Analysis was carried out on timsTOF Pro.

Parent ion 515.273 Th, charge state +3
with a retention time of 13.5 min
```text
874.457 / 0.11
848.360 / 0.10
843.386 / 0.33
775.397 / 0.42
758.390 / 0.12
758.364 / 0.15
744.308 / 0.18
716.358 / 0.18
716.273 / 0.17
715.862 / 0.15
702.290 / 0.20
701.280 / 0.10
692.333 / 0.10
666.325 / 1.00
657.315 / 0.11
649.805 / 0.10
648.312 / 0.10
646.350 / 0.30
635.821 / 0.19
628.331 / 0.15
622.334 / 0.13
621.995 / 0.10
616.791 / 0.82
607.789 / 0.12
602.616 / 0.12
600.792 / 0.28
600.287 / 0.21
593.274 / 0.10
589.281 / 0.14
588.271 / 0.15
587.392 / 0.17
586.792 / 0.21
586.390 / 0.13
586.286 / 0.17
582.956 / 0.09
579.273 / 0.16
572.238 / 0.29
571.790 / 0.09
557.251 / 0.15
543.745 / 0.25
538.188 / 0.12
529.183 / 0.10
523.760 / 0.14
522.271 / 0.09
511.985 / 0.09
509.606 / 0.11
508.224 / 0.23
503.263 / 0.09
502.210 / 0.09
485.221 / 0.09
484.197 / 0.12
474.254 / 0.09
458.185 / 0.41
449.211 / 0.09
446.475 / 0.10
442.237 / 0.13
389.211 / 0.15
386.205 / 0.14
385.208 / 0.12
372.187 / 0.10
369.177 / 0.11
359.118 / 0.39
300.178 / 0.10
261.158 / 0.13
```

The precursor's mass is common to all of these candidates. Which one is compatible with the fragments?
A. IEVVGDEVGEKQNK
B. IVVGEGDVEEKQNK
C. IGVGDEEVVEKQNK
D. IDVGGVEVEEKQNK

The answer is B.

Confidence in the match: near certain
Identified fragments: y2 261.158, int GEGD 359.118, y3-NH3 372.187, int VVGE 385.208, int EKQ 386.205, y3 389.211, y9²⁺ 523.760, y10-H2O²⁺ 579.273, y10²⁺ 588.271, y11-H2O²⁺ 607.789, y11²⁺ 616.791, y5-H2O 628.331, y5 646.350, y12-H2O²⁺ 657.315, y12²⁺ 666.325, y13²⁺ 715.862, y13²⁺ 13C 716.358, y6-NH3 758.364, y6 775.397, y7 874.457